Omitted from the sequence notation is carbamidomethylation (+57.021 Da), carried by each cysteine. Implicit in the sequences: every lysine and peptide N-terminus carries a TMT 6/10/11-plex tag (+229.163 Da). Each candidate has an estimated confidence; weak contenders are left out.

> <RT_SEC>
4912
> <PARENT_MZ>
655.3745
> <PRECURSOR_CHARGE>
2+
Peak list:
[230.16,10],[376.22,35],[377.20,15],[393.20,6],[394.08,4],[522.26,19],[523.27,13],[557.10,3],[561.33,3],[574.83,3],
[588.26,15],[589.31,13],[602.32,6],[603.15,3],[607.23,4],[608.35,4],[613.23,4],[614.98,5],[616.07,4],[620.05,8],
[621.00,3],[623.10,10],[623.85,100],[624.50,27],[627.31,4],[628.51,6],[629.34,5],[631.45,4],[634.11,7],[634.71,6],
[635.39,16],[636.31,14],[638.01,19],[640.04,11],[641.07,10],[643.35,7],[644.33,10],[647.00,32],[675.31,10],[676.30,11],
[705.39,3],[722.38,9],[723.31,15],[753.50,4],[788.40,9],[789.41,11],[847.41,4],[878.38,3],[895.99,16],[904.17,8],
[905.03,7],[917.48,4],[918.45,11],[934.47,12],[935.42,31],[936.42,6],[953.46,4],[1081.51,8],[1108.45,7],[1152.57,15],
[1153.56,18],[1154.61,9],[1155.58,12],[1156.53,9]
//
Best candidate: YEISPDK
Confidence in the match: firm, 98%
Chemical formula: C54[13C]8H98N10[15N]2O18 | Mass error: +1.0 ppm | Taxon: Mus musculus | Observed mass: 1308.734 Da | Order not shown by the fragments: P5-D6
Assigned peaks: 376.22 y1+, 588.26 y3+, 675.31 y4+, 788.40 y5+, 917.48 y6+, 393.20 b1+, 522.26 b2+, 635.39 b3+, 722.38 b4+, 934.47 b6+

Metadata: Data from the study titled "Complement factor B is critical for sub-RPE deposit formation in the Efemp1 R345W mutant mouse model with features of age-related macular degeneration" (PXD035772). Biological source: Mus musculus. The study tests whether alternative complement pathway factor B (Cfb) is needed for sub-RPE deposit formation in Efemp1 R345W knock-in mice, a model with features of age-related macular degeneration. Eye proteomes from aged mice of different genotypes were compared by TMT11 multiplexed quantitative proteomics. All runs are fractions of one pooled labelled sample. The digestion used trypsin. Fragmentation by CID; spectra measured on Orbitrap Fusion Lumos. Fragment tolerance: 0.5 m/z.